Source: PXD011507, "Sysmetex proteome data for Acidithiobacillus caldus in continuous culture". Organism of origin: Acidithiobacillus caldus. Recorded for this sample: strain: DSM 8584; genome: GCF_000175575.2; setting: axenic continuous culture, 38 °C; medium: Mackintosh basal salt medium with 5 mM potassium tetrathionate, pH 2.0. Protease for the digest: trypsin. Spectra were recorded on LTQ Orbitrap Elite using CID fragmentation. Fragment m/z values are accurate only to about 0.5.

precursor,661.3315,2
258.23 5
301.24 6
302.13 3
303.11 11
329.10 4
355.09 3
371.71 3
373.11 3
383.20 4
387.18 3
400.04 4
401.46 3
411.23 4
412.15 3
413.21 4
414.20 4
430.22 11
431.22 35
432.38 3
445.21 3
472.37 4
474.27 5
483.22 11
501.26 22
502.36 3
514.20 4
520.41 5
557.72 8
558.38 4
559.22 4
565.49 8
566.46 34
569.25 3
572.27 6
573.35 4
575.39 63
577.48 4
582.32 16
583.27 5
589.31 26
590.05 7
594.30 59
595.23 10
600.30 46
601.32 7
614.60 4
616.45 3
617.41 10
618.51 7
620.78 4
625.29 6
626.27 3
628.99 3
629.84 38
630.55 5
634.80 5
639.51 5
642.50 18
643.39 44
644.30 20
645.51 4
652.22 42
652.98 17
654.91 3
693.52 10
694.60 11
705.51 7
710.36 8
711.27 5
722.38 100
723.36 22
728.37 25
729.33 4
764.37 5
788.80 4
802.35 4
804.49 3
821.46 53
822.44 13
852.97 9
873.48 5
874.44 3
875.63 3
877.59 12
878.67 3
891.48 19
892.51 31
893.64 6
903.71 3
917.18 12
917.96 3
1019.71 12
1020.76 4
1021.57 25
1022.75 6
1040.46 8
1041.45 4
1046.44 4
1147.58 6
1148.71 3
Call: TAQEAVQYQQR (99%)
Monoisotopic mass: 1320.6422 Da
Mass error: +4.7 ppm
Cleavages seen: 9 of 10
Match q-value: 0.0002
Protein: Channel protein TolC (BAE27_06095, A0A1E7YNE2)
Organism: Acidithiobacillus caldus
Assignments: 722.38 y(5); 575.39 y(9)++; 594.30 y(4); 821.46 y(6); 600.30 b(6); 652.22 parent-H2O++; 431.22 y(3); 566.46 y(9)-H2O++; 892.51 y(7); 728.37 b(7); 1021.57 y(8); 501.26 b(5); 723.36 y(5) 13C; 891.48 b(8); 582.32 b(6)-H2O; 822.44 y(6) 13C; 303.11 y(2); 430.22 b(4); 483.22 b(5)-H2O; 595.23 y(4) 13C; 710.36 b(7)-H2O; 601.32 b(6) 13C; 1147.58 b(10); 301.24 b(3); 1022.75 y(8) 13C; 893.64 y(7) 13C; 873.48 b(8)-H2O; 729.33 b(7) 13C; 1148.71 b(10) 13C; 502.36 b(5) 13C; 432.38 y(3) 13C